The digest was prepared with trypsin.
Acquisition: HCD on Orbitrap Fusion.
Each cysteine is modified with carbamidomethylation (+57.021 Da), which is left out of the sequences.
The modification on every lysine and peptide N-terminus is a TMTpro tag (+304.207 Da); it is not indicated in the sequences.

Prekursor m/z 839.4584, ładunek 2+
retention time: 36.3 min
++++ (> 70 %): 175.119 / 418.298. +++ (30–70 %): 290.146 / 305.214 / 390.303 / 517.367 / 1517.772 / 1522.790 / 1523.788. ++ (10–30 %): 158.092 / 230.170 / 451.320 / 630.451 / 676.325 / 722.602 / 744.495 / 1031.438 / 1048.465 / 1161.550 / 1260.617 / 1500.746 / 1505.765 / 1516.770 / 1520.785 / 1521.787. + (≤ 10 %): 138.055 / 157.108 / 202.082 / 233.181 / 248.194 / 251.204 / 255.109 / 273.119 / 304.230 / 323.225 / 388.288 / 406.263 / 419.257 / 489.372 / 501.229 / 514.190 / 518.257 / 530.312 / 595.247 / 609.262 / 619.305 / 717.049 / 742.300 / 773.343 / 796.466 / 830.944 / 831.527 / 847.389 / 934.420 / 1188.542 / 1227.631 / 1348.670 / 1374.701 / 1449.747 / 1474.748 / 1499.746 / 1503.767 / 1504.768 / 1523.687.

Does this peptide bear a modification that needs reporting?
Nope.

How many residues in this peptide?
Residue count: 13.

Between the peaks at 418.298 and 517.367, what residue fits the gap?
Measured gap 99.069 versus residue mass 99.068: a match to valine (V).

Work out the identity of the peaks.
[(157.11, "y1-H2O+"), (158.09, "y1-NH3+"), (175.12, "y1+"), (202.08, "internal NS"), (273.12, "y2-NH3+"), (290.15, "y2+"), (305.21, "cleaved tag"), (390.30, "a1+"), (418.30, "b1+"), (489.37, "a2+"), (501.23, "y4-NH3+"), (517.37, "b2+"), (518.26, "y4+"), (619.31, "y5+"), (630.45, "b3+"), (676.33, "y6+"), (744.50, "b4+"), (773.34, "y7-NH3+"), (830.94, "parent-NH3++"), (831.53, "b5+"), (847.39, "y8+"), (934.42, "y9+"), (1031.44, "y10-NH3+"), (1048.47, "y10+"), (1161.55, "y11+"), (1260.62, "y12+")]

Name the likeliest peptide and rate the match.
LVINSGNGTVEDR
Conf.: 99%
Competing matches: nothing close

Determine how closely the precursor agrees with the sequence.
We calculate m/z 839.4582, so the error is +0.3 ppm.